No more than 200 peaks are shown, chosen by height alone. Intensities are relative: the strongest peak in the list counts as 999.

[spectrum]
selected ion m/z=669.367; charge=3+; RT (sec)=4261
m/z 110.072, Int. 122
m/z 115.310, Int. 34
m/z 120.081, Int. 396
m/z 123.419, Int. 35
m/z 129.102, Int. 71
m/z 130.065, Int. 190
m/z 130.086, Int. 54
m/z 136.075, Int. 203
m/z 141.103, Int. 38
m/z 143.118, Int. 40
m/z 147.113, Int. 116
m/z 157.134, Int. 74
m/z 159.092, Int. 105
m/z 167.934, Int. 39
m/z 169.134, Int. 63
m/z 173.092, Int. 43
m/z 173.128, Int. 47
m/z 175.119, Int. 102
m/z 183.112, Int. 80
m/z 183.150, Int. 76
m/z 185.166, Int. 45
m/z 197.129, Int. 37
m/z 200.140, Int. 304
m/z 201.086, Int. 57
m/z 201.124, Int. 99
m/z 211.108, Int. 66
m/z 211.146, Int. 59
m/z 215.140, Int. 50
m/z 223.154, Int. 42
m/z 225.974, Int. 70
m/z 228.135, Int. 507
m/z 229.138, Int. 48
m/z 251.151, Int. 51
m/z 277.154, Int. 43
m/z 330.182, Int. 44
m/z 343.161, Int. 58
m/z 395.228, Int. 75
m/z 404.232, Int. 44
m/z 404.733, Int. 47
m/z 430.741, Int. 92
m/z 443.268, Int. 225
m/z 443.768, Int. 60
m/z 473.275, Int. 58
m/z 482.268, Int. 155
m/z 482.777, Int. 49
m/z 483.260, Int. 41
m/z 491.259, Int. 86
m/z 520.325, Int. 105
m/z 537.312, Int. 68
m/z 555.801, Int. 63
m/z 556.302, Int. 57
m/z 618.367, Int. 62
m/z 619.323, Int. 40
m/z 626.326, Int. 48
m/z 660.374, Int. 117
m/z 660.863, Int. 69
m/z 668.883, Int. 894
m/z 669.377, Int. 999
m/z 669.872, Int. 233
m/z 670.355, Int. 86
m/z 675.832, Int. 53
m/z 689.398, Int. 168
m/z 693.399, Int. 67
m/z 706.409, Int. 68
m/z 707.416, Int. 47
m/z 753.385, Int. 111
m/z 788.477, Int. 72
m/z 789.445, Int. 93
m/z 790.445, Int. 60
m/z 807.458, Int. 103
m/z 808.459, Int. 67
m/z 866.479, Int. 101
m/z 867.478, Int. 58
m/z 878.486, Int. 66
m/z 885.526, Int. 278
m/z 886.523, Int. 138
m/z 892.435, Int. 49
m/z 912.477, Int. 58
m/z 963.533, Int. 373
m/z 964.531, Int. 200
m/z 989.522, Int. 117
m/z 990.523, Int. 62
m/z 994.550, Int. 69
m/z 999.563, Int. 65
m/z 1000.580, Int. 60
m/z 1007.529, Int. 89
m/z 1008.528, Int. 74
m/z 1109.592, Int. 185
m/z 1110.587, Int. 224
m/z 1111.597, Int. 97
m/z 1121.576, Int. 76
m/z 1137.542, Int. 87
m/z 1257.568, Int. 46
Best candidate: HLVGLWTAENPVAMNLLK (very high, 99%)
Molecular formula: C92H148N24O24S
Theoretical neutral mass: 2005.0819 Da
Bond coverage: 11 of 17
Residues whose order the peaks leave open: H1-L2, V3-L5, M14-L17
Peak labels: 147.113 (y1) | 618.367 (y5) | 689.398 (y6) | 788.477 (y7) | 885.526 (y8) | 443.268 (y8++) | 999.563 (y9) | 251.151 (b2) | 520.325 (b5) | 706.409 (b6) | 807.458 (b7) | 404.232 (b7++) | 878.486 (b8) | 1007.529 (b9) | 1121.576 (b10) | 129.102 (y1-H2O) | 130.086 (y1-NH3) | 1110.587 (y10-H2O) | 555.801 (y10-H2O++) | 789.445 (b7-H2O) | 395.228 (b7-H2O++) | 430.741 (b8-H2O++) | 989.522 (b9-H2O) | 223.154 (a2) | 110.072 (imm. H) | 159.092 (imm. W) | 443.768 (y8++ 13C) | 556.302 (y10-H2O++ 13C) | 707.416 (b6 13C) | 790.445 (b7-H2O 13C) | 808.459 (b7 13C) | 886.523 (y8 13C) | 990.523 (b9-H2O 13C) | 1008.528 (b9 13C) | 1111.597 (y10-H2O 13C)

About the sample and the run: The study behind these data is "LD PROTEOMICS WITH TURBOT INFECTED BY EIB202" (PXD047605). Source species: Scophthalmus maximus. Experimental condition: material: liver lipid droplets; time: 48 hours post-injection; treatment: PBS injection (control). For digestion, trypsin was used. Acquired on Q Exactive HF with HCD.